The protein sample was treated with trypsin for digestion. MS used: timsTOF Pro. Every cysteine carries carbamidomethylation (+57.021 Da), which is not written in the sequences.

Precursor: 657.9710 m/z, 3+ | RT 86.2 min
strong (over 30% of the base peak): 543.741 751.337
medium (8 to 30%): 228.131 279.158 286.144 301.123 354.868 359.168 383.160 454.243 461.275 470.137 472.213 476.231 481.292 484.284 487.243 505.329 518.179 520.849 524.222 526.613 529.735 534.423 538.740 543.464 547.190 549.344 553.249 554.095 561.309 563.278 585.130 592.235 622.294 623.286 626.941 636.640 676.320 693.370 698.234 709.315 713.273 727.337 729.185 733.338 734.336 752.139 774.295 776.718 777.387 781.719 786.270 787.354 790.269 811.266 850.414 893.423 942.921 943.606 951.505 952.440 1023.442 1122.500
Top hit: ADFKVDEDTTVQVDMMK
Match probability: 0.99
Runners-up: none close
Precursor mass error: -2.7 ppm
Matched intensity: 27%
Backbone bonds with an ion: 8 of 16
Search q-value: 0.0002
Explained peaks:
  524.222 y4
  623.286 y5
  751.337 y6
  850.414 y7
  476.231 y8(2+)
  893.423 y15(2+)
  561.309 b5
  676.320 b6
  1122.500 b10
  733.338 y6-H2O
  787.354 b7-H2O